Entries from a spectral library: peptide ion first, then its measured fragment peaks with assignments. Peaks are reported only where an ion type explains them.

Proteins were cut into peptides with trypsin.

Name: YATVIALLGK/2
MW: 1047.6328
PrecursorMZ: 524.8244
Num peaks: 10
136.075 100 Imm-Y
204.134 12 y2
207.113 50 a2
235.108 31 b2
430.295 9 y4
501.342 21 y5
614.423 40 y6
713.493 13 y7
814.542 29 y8
885.578 11 y9
Confidence: 0.99

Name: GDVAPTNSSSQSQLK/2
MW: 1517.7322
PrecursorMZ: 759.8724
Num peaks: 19
169.097 1 internal AP
216.099 1 internal TN
262.104 8 internal SSS
272.125 30 b3
295.140 2 internal PTN-H2O
313.152 2 internal PTN
343.161 5 b4
400.184 1 internal PTNS
475.289 4 y4
690.380 6 y6
777.411 9 y7
864.445 11 y8
899.380 2 b10-NH3
978.485 17 y9
1061.520 4 y10-H2O
1079.531 15 y10
1158.569 15 y11-H2O
1176.587 100 y11
1247.621 8 y12
Confidence: 0.99

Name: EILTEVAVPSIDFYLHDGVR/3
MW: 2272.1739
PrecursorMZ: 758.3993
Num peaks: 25
110.071 3 Imm-H
120.081 10 Imm-F
136.075 7 Imm-Y
157.109 3 y1-H2O
175.119 5 y1
215.139 26 a2
231.097 6 internal TE
243.132 14 b2
300.156 5 internal EVA
331.205 10 y3
356.214 3 b3
401.203 7 internal TEVA
413.203 5 internal PSID
439.259 4 b4-H2O
446.236 3 y4
561.271 3 y9 2+
568.297 3 b5-H2O
583.292 9 y5
859.444 8 y7
1006.510 10 y8
1121.537 14 y9
1234.623 5 y10
1321.654 5 y11
1400.690 3 y12-H2O
1418.708 100 y12
Confidence: 0.99